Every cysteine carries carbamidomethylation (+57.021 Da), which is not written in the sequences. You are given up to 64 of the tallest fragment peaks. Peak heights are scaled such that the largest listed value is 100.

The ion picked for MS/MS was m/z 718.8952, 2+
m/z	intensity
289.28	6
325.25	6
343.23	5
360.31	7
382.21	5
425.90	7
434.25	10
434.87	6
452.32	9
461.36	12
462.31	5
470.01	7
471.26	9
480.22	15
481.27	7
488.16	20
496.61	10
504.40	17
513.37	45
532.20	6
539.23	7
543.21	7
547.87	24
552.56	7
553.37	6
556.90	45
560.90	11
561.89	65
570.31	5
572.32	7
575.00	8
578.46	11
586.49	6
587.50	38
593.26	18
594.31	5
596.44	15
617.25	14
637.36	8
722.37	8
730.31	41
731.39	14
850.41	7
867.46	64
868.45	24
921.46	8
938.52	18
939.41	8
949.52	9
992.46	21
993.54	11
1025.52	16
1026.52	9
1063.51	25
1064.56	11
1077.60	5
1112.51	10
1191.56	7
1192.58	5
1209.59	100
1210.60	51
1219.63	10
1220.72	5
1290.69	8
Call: VKPSSAHLEQAAAK 0.99
Calculated monoisotopic mass: 1435.7783 Da
Mass error: -1.7 ppm
Explained intensity: 65%
Bonds covered: 12 of 13
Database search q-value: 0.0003
Precursor neutral mass: 1435.776 Da
Order taken from the database: V1-K2
Labelled peaks:
y_3 289.28
b_3 325.25
y_4-17 343.23
y_4 360.31
y_8(2+) 434.25
a_5 or y_5-17 471.26
y_5 488.16
y_10-18(2+) 504.40
y_10(2+) 513.37
b_10(2+) 539.23
y_11-18(2+) 547.87
y_11(2+) 556.90
b_6 570.31
b_11(2+) 575.00
y_12-18(2+) 596.44
y_6 617.25
y_7 730.31
y_7 13C 731.39
y_8-17 850.41
y_8 867.46
y_8 13C 868.45
y_9-17 or a_9 921.46
y_9 938.52
y_9 13C 939.41
b_9 949.52
y_10 1025.52
y_10 13C 1026.52
b_10 1077.60
y_11 1112.51
y_12-18 1191.56
y_12 1209.59
y_12 13C 1210.60
b_12 1219.63
b_12 13C 1220.72
b_13 1290.69

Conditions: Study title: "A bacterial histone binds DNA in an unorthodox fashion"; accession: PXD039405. The sample: organism: Bdellovibrio bacteriovorus; material: cells; extract: sucrose gradient top fraction (soluble cytosolic proteins); method: LTQ Orbitrap Velos, CID, 120 min stepped gradient. The sample was digested using trypsin. Fragmentation: CID. Low-resolution MS/MS; allow 0.5 m/z on fragment masses.